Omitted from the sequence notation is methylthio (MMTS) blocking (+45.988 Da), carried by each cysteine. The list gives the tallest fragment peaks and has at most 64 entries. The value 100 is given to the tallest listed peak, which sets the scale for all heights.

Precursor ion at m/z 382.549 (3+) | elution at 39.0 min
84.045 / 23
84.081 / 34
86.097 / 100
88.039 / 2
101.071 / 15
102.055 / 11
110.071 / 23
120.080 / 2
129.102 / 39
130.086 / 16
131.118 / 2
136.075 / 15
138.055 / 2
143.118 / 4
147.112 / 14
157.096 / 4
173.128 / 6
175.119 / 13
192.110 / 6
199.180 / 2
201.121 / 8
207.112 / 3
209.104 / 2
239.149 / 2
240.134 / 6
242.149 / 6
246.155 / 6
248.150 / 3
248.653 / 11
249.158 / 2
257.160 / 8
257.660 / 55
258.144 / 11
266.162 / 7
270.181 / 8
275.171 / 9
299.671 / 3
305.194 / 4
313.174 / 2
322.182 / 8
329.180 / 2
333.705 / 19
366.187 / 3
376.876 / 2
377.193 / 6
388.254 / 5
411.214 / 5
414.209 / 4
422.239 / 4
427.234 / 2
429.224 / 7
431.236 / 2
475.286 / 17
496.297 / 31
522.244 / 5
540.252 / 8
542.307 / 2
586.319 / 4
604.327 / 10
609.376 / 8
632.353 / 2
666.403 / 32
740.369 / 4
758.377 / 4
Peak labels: immonium E-H2O = 84.045 | immonium K-NH3 = 84.081 | immonium L/I = 86.097 | immonium Q = 101.071 | immonium E = 102.055 | immonium H = 110.071 | y(1)-H2O = 129.102 | y(1)-NH3 = 130.086 | immonium Y = 136.075 | y(1) = 147.112 | b(2)-H2O = 248.150 | y(2)-H2O = 257.160 | y(2)-NH3 = 258.144 | b(2) = 266.162 | y(2) = 275.171 | internal-SLQ = 329.180 | precursor-NH3^3 = 376.876 | y(3) = 388.254 | b(3)-H2O = 411.214 | b(7)-H2O^2 = 427.234 | b(3) = 429.224 | y(4) = 475.286 | b(4) = 542.307 | y(5)-H2O = 586.319 | y(5) = 604.327 | b(6)-H2O = 740.369 | b(6) = 758.377
Ranked matches:
1) HKYIESLQK - near certain
Elemental formula: C52H84N14O15
Intensity explained: 57%
Cleavages seen: 7 of 8
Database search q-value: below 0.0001
Protein match: Acetyl-CoA carboxylase (ACC1, Q00955)
Stretches of unproven order: H1-K2

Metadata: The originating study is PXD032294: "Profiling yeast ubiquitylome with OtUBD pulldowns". Source organism: Saccharomyces cerevisiae. The sample: material: whole cell lysate, affinity pulldown eluate; medium: YPD; time: mid-exponential phase. Digest: trypsin. Mass spectrometer used: Q Exactive.